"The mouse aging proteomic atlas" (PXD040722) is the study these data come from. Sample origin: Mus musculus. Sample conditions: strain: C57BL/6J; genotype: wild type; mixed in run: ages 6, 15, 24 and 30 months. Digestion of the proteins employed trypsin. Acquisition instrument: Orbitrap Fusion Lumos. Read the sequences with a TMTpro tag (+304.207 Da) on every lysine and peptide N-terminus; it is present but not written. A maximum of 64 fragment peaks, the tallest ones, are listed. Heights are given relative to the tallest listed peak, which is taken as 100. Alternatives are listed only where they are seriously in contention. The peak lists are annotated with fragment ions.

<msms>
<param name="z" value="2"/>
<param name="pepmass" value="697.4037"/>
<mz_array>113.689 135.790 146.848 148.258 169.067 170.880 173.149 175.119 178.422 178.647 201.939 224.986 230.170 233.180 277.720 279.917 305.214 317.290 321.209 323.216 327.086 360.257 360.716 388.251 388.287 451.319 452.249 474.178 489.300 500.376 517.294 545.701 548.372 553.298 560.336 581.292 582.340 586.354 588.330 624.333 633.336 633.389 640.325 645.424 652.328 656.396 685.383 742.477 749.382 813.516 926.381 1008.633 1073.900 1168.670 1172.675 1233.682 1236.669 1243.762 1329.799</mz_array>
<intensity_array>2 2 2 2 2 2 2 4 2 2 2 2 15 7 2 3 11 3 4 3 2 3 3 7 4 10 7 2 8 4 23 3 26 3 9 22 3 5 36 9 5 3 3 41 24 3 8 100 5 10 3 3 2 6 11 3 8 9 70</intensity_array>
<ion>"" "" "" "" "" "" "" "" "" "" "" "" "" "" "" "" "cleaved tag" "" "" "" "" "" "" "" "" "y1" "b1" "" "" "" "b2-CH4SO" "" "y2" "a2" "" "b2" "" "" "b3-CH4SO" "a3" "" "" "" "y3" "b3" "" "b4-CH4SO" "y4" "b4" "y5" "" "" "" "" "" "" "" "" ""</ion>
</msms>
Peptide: M[+15.9949]EAPPPK (0.99)
Mods: oxidation on M1 | Precursor mass error: -0.3 ppm | Share of listed intensity explained: 58% | Backbone bonds with an ion: 6 of 6 | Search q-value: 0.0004 | Protein's organism: Mus musculus | Neutral mass: 1392.793 Da